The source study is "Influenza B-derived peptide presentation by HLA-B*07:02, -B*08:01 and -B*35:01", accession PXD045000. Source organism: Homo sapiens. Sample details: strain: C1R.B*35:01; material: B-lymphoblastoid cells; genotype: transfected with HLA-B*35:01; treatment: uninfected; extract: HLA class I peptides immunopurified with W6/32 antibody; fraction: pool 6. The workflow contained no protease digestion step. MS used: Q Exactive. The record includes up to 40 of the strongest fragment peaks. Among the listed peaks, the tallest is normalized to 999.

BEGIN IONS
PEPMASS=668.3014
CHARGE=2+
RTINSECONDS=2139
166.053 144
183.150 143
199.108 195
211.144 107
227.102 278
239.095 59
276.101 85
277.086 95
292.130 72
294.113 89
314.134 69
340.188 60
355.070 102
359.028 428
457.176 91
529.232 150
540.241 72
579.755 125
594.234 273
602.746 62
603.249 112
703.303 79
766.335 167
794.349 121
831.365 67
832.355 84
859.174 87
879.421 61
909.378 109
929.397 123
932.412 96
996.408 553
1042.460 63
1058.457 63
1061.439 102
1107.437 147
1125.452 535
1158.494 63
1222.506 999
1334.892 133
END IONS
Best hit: LPESDSIHYQM[Oxidation]
Match probability: 0.99
Alternatives: none found
PTMs: oxidation on M11 | Bonds covered: 9 of 10 | Source protein: ER membrane protein complex subunit 1 (EMC1, Q8N766) | Protein's organism: Homo sapiens
Peak annotations: y1 = 166.05, a2 = 183.15, int. PE-CO = 199.11, b2 = 211.14, int. PE = 227.10, y2-H2O = 276.10, y2-NH3 = 277.09, int. YQ = 292.13, y2 = 294.11, int. PES = 314.13, b3 = 340.19, y3 = 457.18, y4 = 594.23, y10-H2O^2+ = 602.75, y10-NH3^2+ = 603.25, y6 = 794.35, b8 = 879.42, y7 = 909.38, y8-CH4SO = 932.41, y8 = 996.41, y9-H2O = 1107.44, y9 = 1125.45, y10 = 1222.51